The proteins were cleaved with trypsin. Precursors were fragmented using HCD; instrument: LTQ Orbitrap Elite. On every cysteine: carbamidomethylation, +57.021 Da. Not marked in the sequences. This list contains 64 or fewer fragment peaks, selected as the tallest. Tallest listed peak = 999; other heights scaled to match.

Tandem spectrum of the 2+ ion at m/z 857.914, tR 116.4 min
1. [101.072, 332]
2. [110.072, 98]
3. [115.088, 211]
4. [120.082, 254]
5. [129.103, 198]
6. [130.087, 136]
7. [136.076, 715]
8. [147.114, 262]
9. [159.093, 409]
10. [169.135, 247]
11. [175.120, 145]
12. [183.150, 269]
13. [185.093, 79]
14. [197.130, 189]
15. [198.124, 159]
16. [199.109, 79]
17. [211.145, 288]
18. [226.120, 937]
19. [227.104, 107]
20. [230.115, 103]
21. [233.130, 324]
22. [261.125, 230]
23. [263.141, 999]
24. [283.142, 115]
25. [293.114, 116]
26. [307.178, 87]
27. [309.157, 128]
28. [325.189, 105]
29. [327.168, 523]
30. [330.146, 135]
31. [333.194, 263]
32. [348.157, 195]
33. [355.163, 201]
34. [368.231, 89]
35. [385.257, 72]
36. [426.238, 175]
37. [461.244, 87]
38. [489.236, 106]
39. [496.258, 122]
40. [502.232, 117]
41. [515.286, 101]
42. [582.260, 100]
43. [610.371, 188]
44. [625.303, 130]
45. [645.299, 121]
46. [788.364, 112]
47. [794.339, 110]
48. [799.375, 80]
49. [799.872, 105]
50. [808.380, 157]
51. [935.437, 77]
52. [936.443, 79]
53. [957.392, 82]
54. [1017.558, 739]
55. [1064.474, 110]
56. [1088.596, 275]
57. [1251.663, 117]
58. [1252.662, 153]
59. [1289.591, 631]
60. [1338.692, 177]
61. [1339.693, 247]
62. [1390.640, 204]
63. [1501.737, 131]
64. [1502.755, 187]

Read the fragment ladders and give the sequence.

The precursor sits at m/z 857.914 with charge 2+, so the neutral mass is 1713.813 Da.

With water plus a proton (19.018) as the starting point, the y ladder from the C-terminus reads:
y1 147.114: +128.096 = K
y2 333.194: +186.080 = W
y3 496.258: +163.064 = Y
y4 625.303: +129.045 = E
y5 788.364: +163.061 = Y
y6 935.437: +147.073 = F
y7 1064.474: +129.037 = E
y9 1289.591: +225.117 = a gap that may be P + Q (this step gives no order)
y10 1390.640: +101.049 = T
From: last y ion; to: whole peptide (MH+); difference: 324.18 = unidentified residues

b ladder as read from the N-terminus, with a proton (1.007) as the base:
b2 197.130: +196.123 = a gap that may be P + V (this step gives no order)
b3 325.189: +128.059 = Q
b4 426.238: +101.049 = T

Together the steps give <gap 196.123>QT<gap 225.117>EFYEYWK, with each open stretch written as its mass.

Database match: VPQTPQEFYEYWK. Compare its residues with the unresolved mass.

VP weighs 196.121, for the gap of 196.123.
PQ weighs 225.111, for the gap of 225.117.
Calculated mass 1713.804 Da; observed 1713.813 Da.

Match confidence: 99%
Matched peaks: imm Q = 101.07, imm F = 120.08, y1-H2O = 129.10, y1-NH3 = 130.09, imm Y = 136.08, y1 = 147.11, imm W = 159.09, a2 = 169.14, b2 = 197.13, b3-H2O = 307.18, internal PQT-H2O = 309.16, b3 = 325.19, internal PQT = 327.17, y2 = 333.19, internal PQE = 355.16, b4 = 426.24, y3 = 496.26, internal PQEF = 502.23, y4 = 625.30, y9^2+ = 645.30, y5 = 788.36, internal PQEFYE = 794.34, y12-H2O^2+ = 799.38, y12-NH3^2+ = 799.87, y12^2+ = 808.38, y6 = 935.44, y6 13C = 936.44, y7 = 1064.47, y9 = 1289.59, y10 = 1390.64